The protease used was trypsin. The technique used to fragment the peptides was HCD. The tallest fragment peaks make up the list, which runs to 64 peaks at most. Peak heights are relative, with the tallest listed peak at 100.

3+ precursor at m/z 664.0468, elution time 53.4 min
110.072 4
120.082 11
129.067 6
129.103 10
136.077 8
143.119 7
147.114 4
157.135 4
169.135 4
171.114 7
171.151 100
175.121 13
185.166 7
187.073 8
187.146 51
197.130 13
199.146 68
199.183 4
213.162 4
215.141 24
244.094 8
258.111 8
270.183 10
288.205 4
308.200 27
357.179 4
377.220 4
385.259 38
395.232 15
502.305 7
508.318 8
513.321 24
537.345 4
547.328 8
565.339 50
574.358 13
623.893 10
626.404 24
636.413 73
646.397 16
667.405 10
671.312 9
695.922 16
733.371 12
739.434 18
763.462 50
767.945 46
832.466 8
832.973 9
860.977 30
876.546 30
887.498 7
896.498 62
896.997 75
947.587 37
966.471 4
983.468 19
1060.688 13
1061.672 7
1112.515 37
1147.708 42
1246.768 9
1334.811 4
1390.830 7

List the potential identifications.
VVAGEGSGSVSLALHLQPLR (confidence 99%)

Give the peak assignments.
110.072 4 immonium H
120.082 11 n/a
129.067 6 internal AG
129.103 10 n/a
136.077 8 n/a
143.119 7 internal VA-CO
147.114 4 n/a
157.135 4 n/a
169.135 4 n/a
171.114 7 internal VA
171.151 100 a2
175.121 13 y1
185.166 7 n/a
187.073 8 internal GE
187.146 51 n/a
197.130 13 n/a
199.146 68 b2
199.183 4 n/a
213.162 4 n/a
215.141 24 n/a
244.094 8 internal GEG
258.111 8 internal AGE
270.183 10 b3
288.205 4 y2
308.200 27 n/a
357.179 4 internal VAGE
377.220 4 n/a
385.259 38 y3
395.232 15 n/a
502.305 7 n/a
508.318 8 n/a
513.321 24 y4
537.345 4 n/a
547.328 8 n/a
565.339 50 n/a
574.358 13 y10++
623.893 10 y11++
626.404 24 y5
636.413 73 n/a
646.397 16 n/a
667.405 10 y12++
671.312 9 n/a
695.922 16 y13++
733.371 12 n/a
739.434 18 y14++
763.462 50 y6
767.945 46 y15++
832.466 8 y16++
832.973 9 y16++ isotope
860.977 30 y17++
876.546 30 y7
887.498 7 y18-H2O++
896.498 62 y18++
896.997 75 y18++ isotope
947.587 37 y8
966.471 4 n/a
983.468 19 n/a
1060.688 13 n/a
1061.672 7 n/a
1112.515 37 n/a
1147.708 42 y10
1246.768 9 y11
1334.811 4 n/a
1390.830 7 y13

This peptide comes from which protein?
Tumor necrosis factor ligand superfamily member 9 (TNFSF9, P41273), residues 152 to 171.

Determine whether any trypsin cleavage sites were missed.
No site was missed.